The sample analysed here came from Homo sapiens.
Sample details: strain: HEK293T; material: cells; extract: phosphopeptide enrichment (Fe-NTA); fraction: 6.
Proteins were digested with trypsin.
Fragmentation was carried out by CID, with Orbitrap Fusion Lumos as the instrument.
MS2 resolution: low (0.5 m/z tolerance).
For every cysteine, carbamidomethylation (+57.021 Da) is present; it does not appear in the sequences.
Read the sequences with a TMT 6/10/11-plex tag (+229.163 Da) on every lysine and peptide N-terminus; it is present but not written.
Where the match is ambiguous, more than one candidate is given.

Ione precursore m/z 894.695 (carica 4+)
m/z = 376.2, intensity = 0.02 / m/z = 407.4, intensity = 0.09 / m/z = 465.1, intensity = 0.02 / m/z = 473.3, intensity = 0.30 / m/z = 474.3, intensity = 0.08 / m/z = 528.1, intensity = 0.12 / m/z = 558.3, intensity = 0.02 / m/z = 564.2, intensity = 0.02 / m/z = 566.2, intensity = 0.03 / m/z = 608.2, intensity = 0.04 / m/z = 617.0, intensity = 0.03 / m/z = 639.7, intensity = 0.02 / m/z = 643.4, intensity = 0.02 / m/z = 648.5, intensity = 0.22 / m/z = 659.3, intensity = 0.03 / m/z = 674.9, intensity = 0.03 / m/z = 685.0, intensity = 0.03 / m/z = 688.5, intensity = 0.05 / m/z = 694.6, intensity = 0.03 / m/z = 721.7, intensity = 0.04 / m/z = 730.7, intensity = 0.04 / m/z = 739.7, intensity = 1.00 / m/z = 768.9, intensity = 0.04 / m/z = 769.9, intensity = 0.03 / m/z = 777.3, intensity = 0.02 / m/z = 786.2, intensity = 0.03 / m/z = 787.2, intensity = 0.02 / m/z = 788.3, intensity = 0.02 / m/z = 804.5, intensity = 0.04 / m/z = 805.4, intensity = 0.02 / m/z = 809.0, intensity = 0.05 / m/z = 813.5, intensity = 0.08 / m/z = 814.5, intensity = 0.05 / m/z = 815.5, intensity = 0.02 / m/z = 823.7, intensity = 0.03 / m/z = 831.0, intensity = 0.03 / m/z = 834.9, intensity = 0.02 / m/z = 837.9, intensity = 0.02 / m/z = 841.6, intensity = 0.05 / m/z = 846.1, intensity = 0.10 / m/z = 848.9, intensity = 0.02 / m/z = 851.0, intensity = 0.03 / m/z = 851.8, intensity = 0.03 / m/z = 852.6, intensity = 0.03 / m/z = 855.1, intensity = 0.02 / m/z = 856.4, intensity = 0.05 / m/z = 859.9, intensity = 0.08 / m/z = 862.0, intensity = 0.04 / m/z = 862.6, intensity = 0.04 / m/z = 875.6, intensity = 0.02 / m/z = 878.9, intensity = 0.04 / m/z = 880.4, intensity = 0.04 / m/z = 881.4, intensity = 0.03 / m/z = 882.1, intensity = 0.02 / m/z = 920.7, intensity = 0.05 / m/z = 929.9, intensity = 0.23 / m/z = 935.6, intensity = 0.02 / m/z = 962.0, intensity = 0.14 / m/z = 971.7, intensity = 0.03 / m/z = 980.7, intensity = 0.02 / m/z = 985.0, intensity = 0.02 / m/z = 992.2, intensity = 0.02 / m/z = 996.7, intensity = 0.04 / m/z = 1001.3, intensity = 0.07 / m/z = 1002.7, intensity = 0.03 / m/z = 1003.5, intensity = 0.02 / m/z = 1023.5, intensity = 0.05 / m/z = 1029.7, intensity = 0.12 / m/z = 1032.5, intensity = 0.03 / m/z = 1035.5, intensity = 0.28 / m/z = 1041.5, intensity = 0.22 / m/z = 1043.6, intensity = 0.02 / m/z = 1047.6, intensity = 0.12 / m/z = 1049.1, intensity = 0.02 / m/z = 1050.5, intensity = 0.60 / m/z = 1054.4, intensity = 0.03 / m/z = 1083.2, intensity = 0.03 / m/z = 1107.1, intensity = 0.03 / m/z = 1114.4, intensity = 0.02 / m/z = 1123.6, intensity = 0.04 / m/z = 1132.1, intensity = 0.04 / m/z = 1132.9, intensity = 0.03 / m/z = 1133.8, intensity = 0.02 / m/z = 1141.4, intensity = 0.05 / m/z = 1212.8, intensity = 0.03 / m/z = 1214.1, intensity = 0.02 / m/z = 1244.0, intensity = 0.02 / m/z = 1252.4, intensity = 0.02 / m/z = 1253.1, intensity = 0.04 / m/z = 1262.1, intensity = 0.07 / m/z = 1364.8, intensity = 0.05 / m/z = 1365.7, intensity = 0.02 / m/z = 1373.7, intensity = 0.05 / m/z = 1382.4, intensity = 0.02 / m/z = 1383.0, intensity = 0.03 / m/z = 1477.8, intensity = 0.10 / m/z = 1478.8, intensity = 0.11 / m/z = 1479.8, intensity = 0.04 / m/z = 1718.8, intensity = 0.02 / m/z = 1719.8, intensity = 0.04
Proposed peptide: TNLTSQSSTTNLPGSPGS(+79.97)PGSPGSPGSPGSVPK, probability 0.40; or TNLTSQSSTTNLPGSPGSPGS(+79.97)PGSPGSPGSVPK, probability 0.30; or TNLTSQSSTTNLPGSPGSPGSPGS(+79.97)PGSPGSVPK, probability 0.25
From protein: Serine/threonine-protein phosphatase 4 regulatory subunit 3A (PPP4R3A, Q6IN85); Protein positions: 754-786; Observed mass: 3574.751 Da
Annotation (first sequence):
- 739.7: b12(2+)
- 473.3: y2
- 929.9: y18(2+)
- 648.5: y12(2+)
- 528.1: y9(2+)
- 1478.8: b12 M+1
- 1477.8: b12
- 407.4: y6(2+)
- 813.5: y6
- 859.9: b15(2+)
- 474.3: y2 M+1
- 814.5: y6 M+1
- 856.4: b6-H2O
- 1123.6: y10-H2O
- 852.6: y16(2+)
- 1212.8: b24-H3PO4(2+)
- 1718.8: b15
- 558.3: b3
- 376.2: y1